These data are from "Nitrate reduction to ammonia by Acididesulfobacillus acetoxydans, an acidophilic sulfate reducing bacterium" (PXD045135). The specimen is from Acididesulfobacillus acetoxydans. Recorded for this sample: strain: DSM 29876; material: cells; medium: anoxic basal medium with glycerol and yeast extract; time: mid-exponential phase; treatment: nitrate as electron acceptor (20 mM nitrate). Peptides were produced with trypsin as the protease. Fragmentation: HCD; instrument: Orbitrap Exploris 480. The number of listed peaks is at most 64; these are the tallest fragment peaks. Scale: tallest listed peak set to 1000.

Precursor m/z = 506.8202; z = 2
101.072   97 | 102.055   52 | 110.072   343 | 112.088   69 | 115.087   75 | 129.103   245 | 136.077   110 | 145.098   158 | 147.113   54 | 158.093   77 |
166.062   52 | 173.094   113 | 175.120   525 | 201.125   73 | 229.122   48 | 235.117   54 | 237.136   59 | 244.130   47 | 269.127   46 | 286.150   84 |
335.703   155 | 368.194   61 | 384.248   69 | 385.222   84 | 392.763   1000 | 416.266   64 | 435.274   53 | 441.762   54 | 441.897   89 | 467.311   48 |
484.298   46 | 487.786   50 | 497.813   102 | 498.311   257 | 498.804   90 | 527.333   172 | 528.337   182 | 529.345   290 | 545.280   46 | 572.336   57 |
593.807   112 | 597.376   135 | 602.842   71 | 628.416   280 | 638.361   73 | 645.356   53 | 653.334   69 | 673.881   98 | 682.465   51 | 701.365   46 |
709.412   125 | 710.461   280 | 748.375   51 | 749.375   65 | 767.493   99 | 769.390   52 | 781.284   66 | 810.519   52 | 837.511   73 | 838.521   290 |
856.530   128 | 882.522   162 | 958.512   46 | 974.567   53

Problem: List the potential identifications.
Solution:
1. LDRVLLQR [very strong]

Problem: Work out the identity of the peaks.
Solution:
mz,ion
392.763,y6(2+)
175.120,y1
529.345,y4
838.521,b7
628.416,y5
710.461,b6
498.311,precursor-17(2+)
882.522,y7-17
597.376,b5
497.813,precursor-18(2+)
767.493,y6-17
101.072,immonium Q
286.150,y2-17
385.222,b3
158.093,y1-17
201.125,a2
384.248,y6-17(2+)
112.088,immonium R-17
416.266,y3
368.194,b3-17
441.762,y7-17(2+)
682.465,a6
229.122,b2

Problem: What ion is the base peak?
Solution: You are looking at y6(2+) at m/z 392.763, which corresponds to the last 6 residues (RVLLQR), charge 2+.